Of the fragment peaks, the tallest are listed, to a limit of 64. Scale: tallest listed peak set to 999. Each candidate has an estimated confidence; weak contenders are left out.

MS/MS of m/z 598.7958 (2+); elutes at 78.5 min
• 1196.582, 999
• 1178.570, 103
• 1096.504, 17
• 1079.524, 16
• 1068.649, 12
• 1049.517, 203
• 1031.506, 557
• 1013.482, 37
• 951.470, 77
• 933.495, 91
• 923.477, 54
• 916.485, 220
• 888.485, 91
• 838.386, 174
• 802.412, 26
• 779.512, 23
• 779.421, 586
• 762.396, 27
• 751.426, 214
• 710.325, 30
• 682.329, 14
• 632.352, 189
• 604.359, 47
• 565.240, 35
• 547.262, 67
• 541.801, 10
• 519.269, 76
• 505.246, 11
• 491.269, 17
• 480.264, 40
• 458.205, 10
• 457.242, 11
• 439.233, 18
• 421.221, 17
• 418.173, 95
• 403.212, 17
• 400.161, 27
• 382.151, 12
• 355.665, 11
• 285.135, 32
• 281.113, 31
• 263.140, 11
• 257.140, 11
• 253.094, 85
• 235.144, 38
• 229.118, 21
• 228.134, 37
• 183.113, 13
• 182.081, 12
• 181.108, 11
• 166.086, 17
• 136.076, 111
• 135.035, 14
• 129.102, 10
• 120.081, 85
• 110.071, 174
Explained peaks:
m/z 166.086: y1+ +F
m/z 281.113: y2+ +D
m/z 418.173: y3+ +H
m/z 565.240: y4+ +F
m/z 519.269: b4+
m/z 632.352: b5+ +L
m/z 779.421: b6+ +F
m/z 916.485: b7+ +H
m/z 1031.506: b8+ +D
m/z 400.161: y3-H2O+
m/z 762.396: b6-NH3+
m/z 604.359: a5+
m/z 751.426: a6+
m/z 888.485: a7+
m/z 1196.582: p+
m/z 253.094: internal HD
m/z 257.140: internal FH-CO
m/z 285.135: internal FH
m/z 110.071: imm H
m/z 120.081: imm F
m/z 136.076: imm Y
Candidate: RYQALFHDF [high]
Modified residues: none
Error: -0.3 ppm
Explained intensity: 74%
Bond coverage: 5 of 8
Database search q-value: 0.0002
From protein: Deubiquitinating protein VCPIP1 (VCPIP1, Q96JH7)
Protein positions: 252-260
Measured neutral mass: 1195.577 Da
Residues whose order the peaks leave open: R1-A4

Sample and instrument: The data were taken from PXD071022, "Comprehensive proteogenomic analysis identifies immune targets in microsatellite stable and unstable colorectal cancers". Sample origin: Homo sapiens. Recorded for this sample: material: primary tumor tissue (large intestine); clinical group: colorectal adenocarcinoma; extract: HLA class I peptides (W6/32 immunoprecipitation). Digestion: none; peptides measured without protease treatment. Note that the instrument was Orbitrap Ascend.